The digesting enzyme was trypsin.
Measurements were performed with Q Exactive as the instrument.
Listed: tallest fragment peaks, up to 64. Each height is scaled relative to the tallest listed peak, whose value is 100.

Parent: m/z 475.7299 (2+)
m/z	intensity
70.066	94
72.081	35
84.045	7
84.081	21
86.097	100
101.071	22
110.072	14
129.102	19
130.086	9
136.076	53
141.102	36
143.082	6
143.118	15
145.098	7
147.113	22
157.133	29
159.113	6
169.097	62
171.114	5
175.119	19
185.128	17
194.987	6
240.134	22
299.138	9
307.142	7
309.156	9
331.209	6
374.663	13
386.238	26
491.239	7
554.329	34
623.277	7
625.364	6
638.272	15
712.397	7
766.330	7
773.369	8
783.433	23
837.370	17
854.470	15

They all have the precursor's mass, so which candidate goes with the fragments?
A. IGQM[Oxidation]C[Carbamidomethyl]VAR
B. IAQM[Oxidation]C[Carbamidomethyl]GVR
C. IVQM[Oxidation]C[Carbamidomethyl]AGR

IAQM[Oxidation]C[Carbamidomethyl]GVR, option B. The matched b and y ions number 3 for A, 7 for B and 2 for C.

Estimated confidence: confident
Fragment assignments: 72.08 is immonium V, 84.05 is immonium Q-NH3, 86.10 is immonium L/I, 101.07 is immonium Q, 157.13 is a(2), 175.12 is y(1), 185.13 is b(2), 331.21 is y(3), 491.24 is y(4), 638.27 is y(5), 766.33 is y(6), 773.37 is y(7)-CH4SO, 837.37 is y(7)